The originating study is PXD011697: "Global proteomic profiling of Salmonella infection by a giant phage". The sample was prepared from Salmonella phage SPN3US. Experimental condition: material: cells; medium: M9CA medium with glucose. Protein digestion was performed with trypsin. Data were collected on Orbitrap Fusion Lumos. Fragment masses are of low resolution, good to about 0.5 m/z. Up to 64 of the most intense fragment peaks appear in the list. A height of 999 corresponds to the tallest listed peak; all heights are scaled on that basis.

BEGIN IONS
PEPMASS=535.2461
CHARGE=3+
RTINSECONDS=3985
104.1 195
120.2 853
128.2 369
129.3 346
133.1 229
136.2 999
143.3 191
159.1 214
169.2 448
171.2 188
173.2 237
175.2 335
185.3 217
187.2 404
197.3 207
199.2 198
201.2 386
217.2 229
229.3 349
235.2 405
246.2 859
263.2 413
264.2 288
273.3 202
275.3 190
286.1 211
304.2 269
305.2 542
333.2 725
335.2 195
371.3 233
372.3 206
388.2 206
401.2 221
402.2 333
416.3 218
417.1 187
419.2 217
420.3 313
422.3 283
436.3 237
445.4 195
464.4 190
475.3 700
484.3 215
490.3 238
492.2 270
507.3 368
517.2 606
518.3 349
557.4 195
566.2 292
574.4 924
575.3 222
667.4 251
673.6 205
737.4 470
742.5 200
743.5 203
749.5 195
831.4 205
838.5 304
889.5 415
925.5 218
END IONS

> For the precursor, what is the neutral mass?
(m/z − 1.00728) × 3 = 1602.716 Da.

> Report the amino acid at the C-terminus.
R = arginine.

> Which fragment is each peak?
Imm-F (120.2); Imm-Y (136.2); y1 (175.2); a2 (235.2); y2 (246.2); b2 (263.2); y4 (475.3); b5 (566.2); y5 (574.4); y5 isotope (575.3); y6 (737.4); y7 (838.5); y8 (925.5)

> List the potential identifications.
{"FDSTDISTYVNDAR": "confident, 99%"}